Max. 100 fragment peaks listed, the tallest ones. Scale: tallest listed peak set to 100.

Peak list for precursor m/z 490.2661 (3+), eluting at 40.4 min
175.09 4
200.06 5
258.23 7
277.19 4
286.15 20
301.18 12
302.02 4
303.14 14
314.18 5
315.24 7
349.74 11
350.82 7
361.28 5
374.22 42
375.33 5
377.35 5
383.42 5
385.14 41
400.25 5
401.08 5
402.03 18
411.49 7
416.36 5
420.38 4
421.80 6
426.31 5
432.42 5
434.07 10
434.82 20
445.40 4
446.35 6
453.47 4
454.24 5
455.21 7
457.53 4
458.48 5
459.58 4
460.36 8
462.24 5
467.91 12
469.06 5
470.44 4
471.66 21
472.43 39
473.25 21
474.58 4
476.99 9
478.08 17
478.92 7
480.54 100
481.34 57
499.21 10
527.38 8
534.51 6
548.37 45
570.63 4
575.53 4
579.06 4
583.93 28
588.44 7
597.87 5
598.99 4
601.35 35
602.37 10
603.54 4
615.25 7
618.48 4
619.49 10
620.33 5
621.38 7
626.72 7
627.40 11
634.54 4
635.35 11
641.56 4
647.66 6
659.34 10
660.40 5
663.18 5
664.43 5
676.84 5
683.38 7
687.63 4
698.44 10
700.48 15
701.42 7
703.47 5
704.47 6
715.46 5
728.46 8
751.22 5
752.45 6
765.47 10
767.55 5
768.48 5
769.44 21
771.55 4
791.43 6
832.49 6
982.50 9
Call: AQEAVQAAVNIAQR
Chance of being right: 99%
Lower-ranked matches: n/a
Modifications: none | Chemical formula: C61H105N21O21 | Theoretical neutral mass: 1467.7794 Da | Bond coverage: 11 of 13 | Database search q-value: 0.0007 | Measured neutral mass: 1467.776 Da
Fragment annotation:
- 175.09: y1
- 303.14: y2
- 374.22: y3
- 601.35: y5
- 700.48: y6
- 771.55: y7
- 421.80: y8 2+
- 635.35: y12 2+
- 200.06: b2
- 400.25: b4
- 499.21: b5
- 627.40: b6
- 698.44: b7
- 349.74: b7 2+
- 769.44: b8
- 385.14: b8 2+
- 434.82: b9 2+
- 982.50: b10
- 548.37: b11 2+
- 583.93: b12 2+
- 286.15: y2-NH3
- 301.18: a3 or y5 2+
- 375.33: y3 isotope
- 602.37: y5 isotope
- 701.42: y6 isotope

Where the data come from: The proteins were cleaved with trypsin. Setup: LTQ Orbitrap Velos, CID. Fragment tolerance: 0.5 m/z.